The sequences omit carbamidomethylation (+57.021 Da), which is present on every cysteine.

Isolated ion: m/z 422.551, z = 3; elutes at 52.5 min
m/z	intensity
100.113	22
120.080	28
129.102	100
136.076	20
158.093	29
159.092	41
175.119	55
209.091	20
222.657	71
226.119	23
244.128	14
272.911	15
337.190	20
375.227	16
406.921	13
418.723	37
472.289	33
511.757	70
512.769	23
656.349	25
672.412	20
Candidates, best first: {"DKWYNDLRR": "high"}
Modifications: none; Explained intensity: 58%; Bonds covered: 5 of 8; From protein: Phosphoenolpyruvate carboxylase (ppc, Q04KL8); Protein positions: 172-180; Measured neutral mass: 1264.631 Da
Fragment annotation:
175.12  y1+
222.66  y3++
337.19  y5++
418.72  y6++
511.76  y7++
244.13  b2+
158.09  y1-NH3+
656.35  y5-NH3+
226.12  b2-H2O+
136.08  Imm-Y
159.09  Imm-W

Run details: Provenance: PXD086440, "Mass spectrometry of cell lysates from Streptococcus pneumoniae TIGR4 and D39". The study's record names Streptococcus pneumoniae TIGR4 and Streptococcus pneumoniae D39. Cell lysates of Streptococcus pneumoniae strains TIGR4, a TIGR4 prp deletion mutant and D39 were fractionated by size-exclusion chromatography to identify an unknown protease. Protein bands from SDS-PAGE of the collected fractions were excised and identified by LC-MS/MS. Digestion of the proteins employed trypsin. The mass spectrometer was Q Exactive HF.